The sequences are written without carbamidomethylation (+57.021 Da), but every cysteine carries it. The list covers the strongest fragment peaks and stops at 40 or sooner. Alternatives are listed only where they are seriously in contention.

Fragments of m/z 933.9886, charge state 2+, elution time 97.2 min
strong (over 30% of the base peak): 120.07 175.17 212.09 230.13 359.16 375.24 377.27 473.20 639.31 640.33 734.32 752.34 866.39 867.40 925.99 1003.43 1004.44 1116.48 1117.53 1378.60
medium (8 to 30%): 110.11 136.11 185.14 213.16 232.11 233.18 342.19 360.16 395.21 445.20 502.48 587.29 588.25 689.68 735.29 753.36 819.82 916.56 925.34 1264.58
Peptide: QTFINFLHNLPFYGR
Reliability: very strong, 99%
PTMs: none; Formula: C90H127N23O21; Monoisotopic mass: 1865.9577 Da; Intensity explained: 58%; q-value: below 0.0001; Order taken from the database: Q1-T2, N5-F6, P11-F12
Assigned peaks: 639.31 (y5); 1003.43 (y8); 120.07 (Imm-F); 230.13 (b2); 866.39 (y7); 359.16 (b3-H2O); 212.09 (b2-H2O); 1116.48 (y9); 752.34 (y6); 734.32 (y6-H2O or b6-NH3); 377.27 (b3); 473.20 (b4-NH3); 175.17 (y1); 587.29 (b5-NH3); 110.11 (Imm-H); 136.11 (Imm-Y); 753.36 (y6 isotope); 232.11 (y2); 689.68 (y11(2+)); 502.48 (y8(2+)); 819.82 (y13(2+)); 395.21 (y3)

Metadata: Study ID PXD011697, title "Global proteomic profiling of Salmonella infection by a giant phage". The sample was sourced from Salmonella phage SPN3US. Experimental condition: material: cells; medium: M9CA medium with glucose. The sample was digested using trypsin. Data were collected on Orbitrap Fusion Lumos. Fragment masses are of low resolution, good to about 0.5 m/z.